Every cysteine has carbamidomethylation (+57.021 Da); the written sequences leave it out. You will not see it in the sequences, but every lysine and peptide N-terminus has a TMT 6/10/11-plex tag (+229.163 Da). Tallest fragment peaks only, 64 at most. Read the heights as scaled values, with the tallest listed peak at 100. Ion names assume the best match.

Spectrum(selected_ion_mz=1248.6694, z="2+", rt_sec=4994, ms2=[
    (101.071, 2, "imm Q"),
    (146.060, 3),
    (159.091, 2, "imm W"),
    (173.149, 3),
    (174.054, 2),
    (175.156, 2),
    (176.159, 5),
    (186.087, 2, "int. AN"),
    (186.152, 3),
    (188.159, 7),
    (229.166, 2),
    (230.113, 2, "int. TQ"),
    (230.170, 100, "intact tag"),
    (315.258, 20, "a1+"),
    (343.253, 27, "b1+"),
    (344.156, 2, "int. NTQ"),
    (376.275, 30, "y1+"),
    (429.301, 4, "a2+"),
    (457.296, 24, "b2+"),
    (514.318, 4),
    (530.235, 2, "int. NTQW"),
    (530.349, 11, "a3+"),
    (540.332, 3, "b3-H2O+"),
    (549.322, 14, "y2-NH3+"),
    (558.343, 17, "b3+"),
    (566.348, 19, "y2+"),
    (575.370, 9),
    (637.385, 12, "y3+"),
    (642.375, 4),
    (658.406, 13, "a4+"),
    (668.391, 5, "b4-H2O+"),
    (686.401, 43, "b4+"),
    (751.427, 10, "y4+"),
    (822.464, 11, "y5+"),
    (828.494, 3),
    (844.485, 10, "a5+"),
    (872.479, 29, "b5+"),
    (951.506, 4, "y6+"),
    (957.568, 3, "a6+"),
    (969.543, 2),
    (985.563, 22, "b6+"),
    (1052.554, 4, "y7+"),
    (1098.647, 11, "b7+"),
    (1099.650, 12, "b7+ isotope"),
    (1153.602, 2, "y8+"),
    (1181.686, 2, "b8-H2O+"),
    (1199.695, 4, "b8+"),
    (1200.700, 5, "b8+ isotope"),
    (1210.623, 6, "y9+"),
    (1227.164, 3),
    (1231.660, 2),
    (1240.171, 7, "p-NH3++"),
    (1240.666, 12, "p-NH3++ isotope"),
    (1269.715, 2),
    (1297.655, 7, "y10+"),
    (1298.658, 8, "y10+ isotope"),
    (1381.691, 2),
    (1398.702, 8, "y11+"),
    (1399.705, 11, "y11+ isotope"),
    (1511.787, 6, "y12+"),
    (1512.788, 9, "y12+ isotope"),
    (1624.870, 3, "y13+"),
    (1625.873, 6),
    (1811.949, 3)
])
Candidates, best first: {"INTQWLLTSGTTEANAW(kyn)K": "fairly confident, 90%"}
Modifications: oxidation to kynurenine on W17 | Formula: C106[13C]8H180N26[15N]2O34 | Bonds covered: 17 of 17 | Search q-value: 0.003 | From protein: Streptavidin (P22629) | Order not shown by the fragments: none

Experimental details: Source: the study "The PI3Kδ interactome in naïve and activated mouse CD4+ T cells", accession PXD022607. The sample was taken from Mus musculus. Sample conditions: material: CD4+ T cell blasts; extract: streptavidin affinity purification; mixed: p110δ-AviTag vs control pull-down, unstimulated vs TCR-stimulated. Proteins were proteolysed with trypsin. Acquired on Q Exactive Plus with HCD.